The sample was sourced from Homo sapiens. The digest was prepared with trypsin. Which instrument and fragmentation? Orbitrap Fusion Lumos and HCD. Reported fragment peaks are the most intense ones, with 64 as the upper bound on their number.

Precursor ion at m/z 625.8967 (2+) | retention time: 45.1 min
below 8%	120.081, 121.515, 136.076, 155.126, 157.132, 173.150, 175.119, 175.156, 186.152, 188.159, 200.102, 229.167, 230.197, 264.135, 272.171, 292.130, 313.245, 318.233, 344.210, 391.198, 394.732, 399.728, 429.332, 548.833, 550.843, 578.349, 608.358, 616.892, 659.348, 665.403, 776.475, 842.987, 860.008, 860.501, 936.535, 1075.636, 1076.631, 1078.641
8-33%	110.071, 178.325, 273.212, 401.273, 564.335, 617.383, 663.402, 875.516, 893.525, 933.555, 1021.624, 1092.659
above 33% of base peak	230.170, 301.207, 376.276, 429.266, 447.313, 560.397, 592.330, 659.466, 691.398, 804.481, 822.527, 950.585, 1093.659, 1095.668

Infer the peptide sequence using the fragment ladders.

The neutral mass of the precursor (m/z 625.8967, 2+) is 1249.779 Da.

The y-ion series, read from the C-terminus, with a start of 19.018 (water plus a proton):
y1 376.276: +357.258 = K(+229.16)
y2 447.313: +71.037 = A
y3 560.397: +113.084 = L/I
y4 659.466: +99.069 = V
y5 822.527: +163.061 = Y
y6 950.585: +128.058 = Q
Delta mass, final y ion to intact peptide (MH+): 300.20 = A with the terminal +229.16

b ladder from the N-terminus, baseline proton = 1.007:
b1 301.207: +300.200 = A with the terminal +229.16
b2 429.266: +128.059 = Q
b3 592.330: +163.064 = Y
b4 691.398: +99.068 = V
b5 804.481: +113.083 = L/I
b6 875.516: +71.035 = A
Final b -> MH+ less water: 357.26 = K(+229.16)

The spectrum matches [TMT6plex]-AQYVLAK[TMT6plex], whose calculated mass is 1249.780 Da. Note that the steps do not separate L from I.

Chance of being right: 0.99
Ions assigned: 136.076 -> Y immonium, 230.170 -> intact tag, 264.135 -> int QY-CO, 273.212 -> a1, 292.130 -> int QY, 301.207 -> b1, 376.276 -> y1, 391.198 -> int QYV, 401.273 -> a2, 429.266 -> b2, 447.313 -> y2, 560.397 -> y3, 564.335 -> a3, 592.330 -> b3, 616.892 -> parent-H2O^2, 617.383 -> parent-NH3^2, 659.466 -> y4, 663.402 -> a4, 691.398 -> b4, 804.481 -> b5, 822.527 -> y5, 875.516 -> b6, 933.555 -> y6-NH3, 950.585 -> y6